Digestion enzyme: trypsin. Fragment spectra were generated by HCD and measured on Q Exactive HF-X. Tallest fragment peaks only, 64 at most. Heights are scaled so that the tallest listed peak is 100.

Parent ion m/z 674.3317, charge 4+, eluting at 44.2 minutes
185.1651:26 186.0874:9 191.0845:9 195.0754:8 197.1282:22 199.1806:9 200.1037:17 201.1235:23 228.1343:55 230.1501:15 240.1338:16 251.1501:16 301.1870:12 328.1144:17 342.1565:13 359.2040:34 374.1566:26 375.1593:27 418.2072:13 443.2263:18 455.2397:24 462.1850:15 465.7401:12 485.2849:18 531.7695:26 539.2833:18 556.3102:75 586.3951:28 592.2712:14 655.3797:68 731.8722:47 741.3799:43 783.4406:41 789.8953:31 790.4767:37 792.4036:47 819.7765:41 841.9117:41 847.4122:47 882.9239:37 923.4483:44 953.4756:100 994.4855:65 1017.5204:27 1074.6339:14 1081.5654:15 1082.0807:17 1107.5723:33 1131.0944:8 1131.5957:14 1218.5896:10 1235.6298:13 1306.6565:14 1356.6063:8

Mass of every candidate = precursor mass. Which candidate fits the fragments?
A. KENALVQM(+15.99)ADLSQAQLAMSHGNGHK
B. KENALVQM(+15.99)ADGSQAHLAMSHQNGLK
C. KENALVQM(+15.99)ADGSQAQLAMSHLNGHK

Which one? C, KENALVQM(+15.99)ADGSQAQLAMSHLNGHK.

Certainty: 99%
Identified fragments:
  186.0874 internal-NA
  200.1037 internal-QA
  228.1343 internal-VQ
  230.1501 a2
  240.1338 b2-H2O
  251.1501 internal-HL
  443.2263 b4
  455.2397 y4
  465.7401 b8++
  539.2833 b5-NH3
  556.3102 b5
  655.3797 b6
  783.4406 b7
  789.8953 y15++
  792.4036 y7
  841.9117 b16-H2O++
  847.4122 y16++
  882.9239 y17++
  923.4483 y8
  994.4855 y9
  1107.5723 y10
  1218.5896 y11-NH3
  1235.6298 y11
  1306.6565 y12